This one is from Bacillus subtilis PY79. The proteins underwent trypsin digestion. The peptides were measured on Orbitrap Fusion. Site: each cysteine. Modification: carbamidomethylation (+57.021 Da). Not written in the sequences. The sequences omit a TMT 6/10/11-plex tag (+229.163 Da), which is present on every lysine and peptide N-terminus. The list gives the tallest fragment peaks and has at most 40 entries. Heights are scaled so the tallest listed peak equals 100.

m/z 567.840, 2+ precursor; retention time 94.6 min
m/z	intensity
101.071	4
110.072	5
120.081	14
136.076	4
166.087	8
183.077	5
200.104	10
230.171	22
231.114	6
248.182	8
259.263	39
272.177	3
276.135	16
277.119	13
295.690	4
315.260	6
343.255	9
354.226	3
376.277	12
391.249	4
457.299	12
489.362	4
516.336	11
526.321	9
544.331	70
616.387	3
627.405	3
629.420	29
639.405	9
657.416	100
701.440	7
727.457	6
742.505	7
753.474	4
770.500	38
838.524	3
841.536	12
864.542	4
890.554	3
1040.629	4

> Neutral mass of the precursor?
The neutral mass is 1133.665 Da, from (m/z − 1.00728) × 2.

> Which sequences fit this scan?
  INSLIAQF	99%

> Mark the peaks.
  657.416 b4
  544.331 b3
  770.500 b5
  629.420 a4
  230.171 tag ion
  276.135 y2-H2O
  120.081 imm(F)
  277.119 y2-NH3
  457.299 b2
  841.536 b6
  516.336 a3
  200.104 int AQ
  343.255 b1
  526.321 b3-H2O
  639.405 b4-H2O
  166.087 y1
  742.505 a5
  315.260 a1
  101.071 imm(Q)
  753.474 b5-NH3

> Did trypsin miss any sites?
Zero missed sites.